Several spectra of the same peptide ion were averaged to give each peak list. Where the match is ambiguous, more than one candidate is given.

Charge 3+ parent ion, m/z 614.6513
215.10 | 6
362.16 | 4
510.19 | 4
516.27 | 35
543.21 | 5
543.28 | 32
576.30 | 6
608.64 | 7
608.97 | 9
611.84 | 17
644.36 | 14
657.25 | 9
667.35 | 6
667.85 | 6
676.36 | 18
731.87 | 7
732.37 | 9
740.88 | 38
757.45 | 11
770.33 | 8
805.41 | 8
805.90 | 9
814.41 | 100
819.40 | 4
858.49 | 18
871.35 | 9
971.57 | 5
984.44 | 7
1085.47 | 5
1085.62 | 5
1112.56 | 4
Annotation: 215.10 [b2], 362.16 [b3], 510.19 [internal EEHN], 516.27 [y5], 543.21 [internal FEEH], 543.28 [y14^3], 576.30 [y15^3], 608.64 [parent-H2O^3], 608.97 [parent-NH3^3], 611.84 [y11^2], 644.36 [y6], 667.35 [y12-H2O^2], 667.85 [y12-NH3^2], 676.36 [y12^2], 731.87 [y13-H2O^2], 732.37 [y13-NH3^2], 740.88 [y13^2], 757.45 [y7], 805.41 [y14-H2O^2], 805.90 [y14-NH3^2], 814.41 [y14^2], 858.49 [y8], 971.57 [y9], 1085.47 [b9], 1085.62 [y10]
Hits:
* DVFEEHNITLKPQGSK (confident)
PTMs: none | Molecular formula: C81H128N22O27 | Monoisotopic mass: 1840.9319 Da

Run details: In terms of species, the sample is from Zea mays. Fragmentation used: CID.